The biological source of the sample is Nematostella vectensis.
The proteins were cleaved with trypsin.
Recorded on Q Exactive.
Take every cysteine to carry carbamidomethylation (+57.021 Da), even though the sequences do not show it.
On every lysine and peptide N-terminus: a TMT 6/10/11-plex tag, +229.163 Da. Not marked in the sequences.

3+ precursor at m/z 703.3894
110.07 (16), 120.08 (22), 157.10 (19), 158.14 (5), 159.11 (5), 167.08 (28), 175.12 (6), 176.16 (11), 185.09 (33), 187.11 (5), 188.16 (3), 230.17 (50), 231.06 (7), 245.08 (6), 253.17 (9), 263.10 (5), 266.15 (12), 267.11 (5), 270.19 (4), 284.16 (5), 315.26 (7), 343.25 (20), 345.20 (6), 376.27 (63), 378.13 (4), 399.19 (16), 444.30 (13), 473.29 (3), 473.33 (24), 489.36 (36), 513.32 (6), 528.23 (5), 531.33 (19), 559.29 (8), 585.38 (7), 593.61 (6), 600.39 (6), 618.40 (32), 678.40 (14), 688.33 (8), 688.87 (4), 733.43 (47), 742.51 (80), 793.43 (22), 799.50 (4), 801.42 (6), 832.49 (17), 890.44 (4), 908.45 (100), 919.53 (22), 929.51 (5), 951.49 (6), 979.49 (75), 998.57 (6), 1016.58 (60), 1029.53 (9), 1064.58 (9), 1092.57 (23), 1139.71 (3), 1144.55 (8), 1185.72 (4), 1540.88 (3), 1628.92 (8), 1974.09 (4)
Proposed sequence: ITSFDDALPSVDELK
Probability correct: 99%
Also possible: none
Chemical formula: C89[13C]8H156N18[15N]2O31 | Error: +0.4 ppm | Share of listed intensity explained: 76% | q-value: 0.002 | Species: Nematostella vectensis
Identified fragments:
120.08 imm. F
157.10 PS-CO internal
159.11 SV-CO internal
167.08 PS-H2O internal
185.09 PS internal
187.11 SV internal
230.17 whole tag
231.06 DD internal
245.08 DE internal
263.10 FD internal
266.15 PSV-H2O internal
284.16 PSV internal
315.26 a1
343.25 b1
376.27 y1
378.13 FDD internal
399.19 PSVD internal
444.30 b2
489.36 y2
513.32 b3-H2O
528.23 PSVDE internal
531.33 b3
600.39 y3-H2O
618.40 y3
678.40 b4
733.43 y4
793.43 b5
832.49 y5
890.44 b6-H2O
908.45 b6
919.53 y6
951.49 a7
979.49 b7
998.57 y7-H2O
1016.58 y7
1064.58 a8
1092.57 b8